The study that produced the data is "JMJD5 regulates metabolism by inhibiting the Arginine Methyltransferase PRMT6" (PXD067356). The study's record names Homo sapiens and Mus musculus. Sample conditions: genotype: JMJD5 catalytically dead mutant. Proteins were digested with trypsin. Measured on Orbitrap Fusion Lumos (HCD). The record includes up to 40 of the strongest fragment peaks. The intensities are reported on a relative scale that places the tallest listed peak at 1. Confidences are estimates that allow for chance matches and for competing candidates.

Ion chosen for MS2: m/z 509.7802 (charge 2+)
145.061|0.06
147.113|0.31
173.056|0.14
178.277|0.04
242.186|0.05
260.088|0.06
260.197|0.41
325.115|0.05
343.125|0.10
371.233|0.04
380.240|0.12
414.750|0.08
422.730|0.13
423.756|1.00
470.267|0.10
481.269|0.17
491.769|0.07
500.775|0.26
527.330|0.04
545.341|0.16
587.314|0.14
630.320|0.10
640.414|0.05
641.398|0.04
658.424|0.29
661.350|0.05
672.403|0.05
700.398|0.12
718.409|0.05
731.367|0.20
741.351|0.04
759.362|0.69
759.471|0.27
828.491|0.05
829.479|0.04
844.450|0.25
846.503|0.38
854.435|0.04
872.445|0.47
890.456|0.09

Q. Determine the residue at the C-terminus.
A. Lysine, written K.

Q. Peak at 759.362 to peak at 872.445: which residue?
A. Observed difference: 113.083. Matching residue: leucine or isoleucine (L/I). Residue mass: 113.084.

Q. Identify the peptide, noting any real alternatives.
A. {"GDSTIRELK": "99%"}

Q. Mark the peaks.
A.
147.113 → y1 +K
260.197 → y2 +L
545.341 → y4 +RE
658.424 → y5 +I
759.471 → y6 +T
380.240 → y6++
846.503 → y7 +S
423.756 → y7++
481.269 → y8++ +D
173.056 → b2 +GD
260.088 → b3 +S
630.320 → b6 +TIR
759.362 → b7 +E
872.445 → b8 +L
242.186 → y2-H2O
371.233 → y3-H2O
527.330 → y4-H2O
640.414 → y5-H2O
641.398 → y5-NH3
828.491 → y7-H2O
829.479 → y7-NH3
414.750 → y7-H2O++
343.125 → b4-H2O
741.351 → b7-H2O
854.435 → b8-H2O
145.061 → a2
731.367 → a7
844.450 → a8
500.775 → parent-H2O++

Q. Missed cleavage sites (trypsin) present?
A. 1, located after R6.

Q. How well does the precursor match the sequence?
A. By calculation the m/z is 509.7800, which means an error of +0.4 ppm.